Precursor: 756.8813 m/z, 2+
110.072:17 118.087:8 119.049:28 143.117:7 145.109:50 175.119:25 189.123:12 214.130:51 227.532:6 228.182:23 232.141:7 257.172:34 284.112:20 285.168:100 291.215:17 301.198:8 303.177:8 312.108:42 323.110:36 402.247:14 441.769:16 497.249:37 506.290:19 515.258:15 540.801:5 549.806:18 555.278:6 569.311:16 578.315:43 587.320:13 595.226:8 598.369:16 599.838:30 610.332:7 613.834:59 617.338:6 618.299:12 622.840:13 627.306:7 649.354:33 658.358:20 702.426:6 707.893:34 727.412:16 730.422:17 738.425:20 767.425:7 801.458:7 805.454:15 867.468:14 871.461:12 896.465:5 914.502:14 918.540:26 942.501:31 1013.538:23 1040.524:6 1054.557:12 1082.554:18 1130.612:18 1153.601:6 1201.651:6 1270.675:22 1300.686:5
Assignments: 118.087 y1 | 189.123 y2 | 805.454 y7 | 918.540 y8 | 1130.612 y10 | 1201.651 y11 | 312.108 b1 | 595.226 b4 | 555.278 b7++ | 627.306 b9++ | 285.168 b2-H3PO4 | 497.249 b4-H3PO4 | 610.332 b5-H3PO4 | 441.769 b6-H3PO4++ | 506.290 b7-H3PO4++ | 549.806 b8-H3PO4++ | 578.315 b9-H3PO4++ | 618.299 b9-H2O++ | 613.834 b10-H3PO4++ | 649.354 b11-H3PO4++ | 284.112 a1 | 707.893 parent-H3PO4++ | 402.247 internal K[+144.1021]E | 598.369 internal PDLK[+144.1021] | 727.412 internal PDLK[+144.1021]E | 145.109 tag ion
Best candidate: [+144.1021]-S[+79.9663]APDLK[+144.1021]ESGAAV
Conf.: 99%
Elemental formula: C56[13C]6H106N15[15N]2O24P | Explained intensity: 51% | From protein: Kinesin-like protein KIF1C (Kif1c, O35071) | Organism: Mus musculus | Precursor neutral mass: 1511.748 Da | Residues whose order the peaks leave open: P3-D4, K6-E7, S8-G9

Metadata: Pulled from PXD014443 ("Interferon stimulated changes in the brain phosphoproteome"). The sample comes from Mus musculus. Recorded for this sample: material: primary astrocytes; extract: singly phosphorylated peptides; fraction: 2. Enzyme: trypsin. Data were collected on Q Exactive.